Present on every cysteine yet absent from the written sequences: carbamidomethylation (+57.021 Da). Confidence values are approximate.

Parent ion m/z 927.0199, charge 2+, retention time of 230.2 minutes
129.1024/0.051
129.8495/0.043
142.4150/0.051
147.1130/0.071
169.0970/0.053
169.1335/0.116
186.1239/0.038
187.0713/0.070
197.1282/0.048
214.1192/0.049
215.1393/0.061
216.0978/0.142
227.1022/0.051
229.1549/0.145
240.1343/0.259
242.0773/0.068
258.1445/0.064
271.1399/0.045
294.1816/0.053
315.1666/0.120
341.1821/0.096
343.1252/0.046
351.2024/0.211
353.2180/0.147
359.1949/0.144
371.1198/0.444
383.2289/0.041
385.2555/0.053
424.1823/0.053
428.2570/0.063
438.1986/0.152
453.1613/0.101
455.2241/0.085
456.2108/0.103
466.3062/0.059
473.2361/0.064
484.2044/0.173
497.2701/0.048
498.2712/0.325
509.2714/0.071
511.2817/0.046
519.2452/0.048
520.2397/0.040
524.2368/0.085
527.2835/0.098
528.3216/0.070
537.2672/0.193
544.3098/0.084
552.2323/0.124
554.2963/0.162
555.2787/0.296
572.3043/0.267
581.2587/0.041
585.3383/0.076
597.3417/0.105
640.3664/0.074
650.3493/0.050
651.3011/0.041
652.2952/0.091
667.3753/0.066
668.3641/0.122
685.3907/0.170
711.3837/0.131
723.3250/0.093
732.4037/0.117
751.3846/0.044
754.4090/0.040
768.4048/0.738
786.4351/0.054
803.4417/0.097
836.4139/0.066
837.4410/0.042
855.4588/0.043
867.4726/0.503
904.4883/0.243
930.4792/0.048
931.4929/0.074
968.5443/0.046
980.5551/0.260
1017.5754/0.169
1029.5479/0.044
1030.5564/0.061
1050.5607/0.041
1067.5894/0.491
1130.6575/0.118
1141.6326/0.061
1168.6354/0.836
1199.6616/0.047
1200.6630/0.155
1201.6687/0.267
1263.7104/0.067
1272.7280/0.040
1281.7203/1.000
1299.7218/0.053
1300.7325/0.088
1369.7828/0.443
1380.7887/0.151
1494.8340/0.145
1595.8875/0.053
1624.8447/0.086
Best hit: GSITNVLTSLVGNVFGFK
Confidence: 99%
Molecular formula: C85H137N21O25
Calculated monoisotopic mass: 1852.0094 Da
Precursor mass error: +8.5 ppm
Matched intensity: 59%
Measured neutral mass: 1852.025 Da
Peak assignments:
y(1)-H2O: 129.1024
y(1): 147.1130
int. NV-CO: 186.1239
int. IT-H2O: 197.1282
int. NV: 214.1192
int. IT: 215.1393
int. TN: 216.0978
b(3)-H2O: 240.1343
b(3): 258.1445
int. VGN: 271.1399
y(2): 294.1816
int. TNV: 315.1666
b(4)-H2O: 341.1821
y(3): 351.2024
b(4): 359.1949
b(5)-H2O: 455.2241
b(5)-NH3: 456.2108
b(5): 473.2361
y(4): 498.2712
a(6): 544.3098
b(6)-H2O: 554.2963
b(6)-NH3: 555.2787
b(6): 572.3043
y(5): 597.3417
b(7)-H2O: 667.3753
b(7)-NH3: 668.3641
b(7): 685.3907
y(6): 711.3837
y(7)-NH3: 751.3846
y(7): 768.4048
b(8): 786.4351
b(9)-H2O: 855.4588
y(8): 867.4726
b(10)-H2O: 968.5443
y(9): 980.5551
y(10)-NH3: 1050.5607
y(10): 1067.5894
y(11): 1168.6354
y(12)-H2O: 1263.7104
y(12): 1281.7203
y(13): 1380.7887
y(14): 1494.8340
y(15): 1595.8875

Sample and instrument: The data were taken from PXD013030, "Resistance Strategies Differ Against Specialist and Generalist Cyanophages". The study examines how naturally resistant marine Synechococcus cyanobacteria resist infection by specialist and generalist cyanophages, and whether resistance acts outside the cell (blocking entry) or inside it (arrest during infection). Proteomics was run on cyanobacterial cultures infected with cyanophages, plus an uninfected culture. Sample details: organism: Synechococcus; treatment: cyanophage infection. The protein sample was treated with trypsin for digestion. Fragment spectra were generated by HCD and measured on Q Exactive.